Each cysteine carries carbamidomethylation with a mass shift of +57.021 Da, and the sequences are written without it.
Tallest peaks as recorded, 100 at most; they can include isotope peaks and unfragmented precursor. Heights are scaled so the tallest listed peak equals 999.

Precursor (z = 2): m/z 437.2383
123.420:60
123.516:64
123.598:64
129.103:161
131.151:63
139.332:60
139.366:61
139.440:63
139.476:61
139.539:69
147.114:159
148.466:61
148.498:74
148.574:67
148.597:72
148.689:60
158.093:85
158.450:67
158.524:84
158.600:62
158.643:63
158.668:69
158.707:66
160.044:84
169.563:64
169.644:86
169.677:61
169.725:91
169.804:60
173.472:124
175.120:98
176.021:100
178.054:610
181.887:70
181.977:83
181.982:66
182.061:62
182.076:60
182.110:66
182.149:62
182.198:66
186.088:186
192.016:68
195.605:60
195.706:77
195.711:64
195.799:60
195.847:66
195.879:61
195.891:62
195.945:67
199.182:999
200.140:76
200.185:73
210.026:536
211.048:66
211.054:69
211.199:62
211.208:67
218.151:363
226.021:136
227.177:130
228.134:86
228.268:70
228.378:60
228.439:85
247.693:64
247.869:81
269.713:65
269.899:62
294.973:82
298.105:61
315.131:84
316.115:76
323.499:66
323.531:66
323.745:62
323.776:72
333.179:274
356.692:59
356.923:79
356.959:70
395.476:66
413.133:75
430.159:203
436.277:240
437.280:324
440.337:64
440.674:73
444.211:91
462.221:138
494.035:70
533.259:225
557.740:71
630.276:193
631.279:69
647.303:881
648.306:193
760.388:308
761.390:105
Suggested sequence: IINAEDAK (secure, 99%)
PTMs: none
Elemental formula: C37H64N10O14
Precursor error: +1.9 ppm
Share of listed intensity explained: 41%
Bond coverage: 7 of 7
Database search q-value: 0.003
Cleavage: one end was not made by the enzyme
Stretches of unproven order: none
Fragment ions: {"199.182": "a(2)", "647.303": "y(6)", "218.151": "y(2)", "760.388": "y(7)", "333.179": "y(3)", "533.259": "y(5)", "430.159": "int NAED", "630.276": "y(6)-17", "648.306": "y(6) M+1", "129.103": "y(1)-18", "147.114": "y(1)", "462.221": "y(4)", "227.177": "b(2)", "761.390": "y(7) M+1", "444.211": "y(4)-18", "315.131": "int NAE", "200.140": "y(2)-18", "316.115": "int AED", "200.185": "a(2) M+1", "631.279": "y(6)-17 M+1", "298.105": "int AED-18"}

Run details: Sampled organism(s): Candidatus Kuenenia stuttgartensis. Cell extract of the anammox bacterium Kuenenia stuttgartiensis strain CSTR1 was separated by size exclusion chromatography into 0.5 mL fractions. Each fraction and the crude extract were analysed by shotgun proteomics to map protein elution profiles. Recorded for this sample: run type: fraction series; strain: CSTR1; material: cell extract; extract: size exclusion fraction F18 (0.5 mL); fraction: F18. The protease here was trypsin. Fragmentation by HCD; spectra measured on Orbitrap Fusion.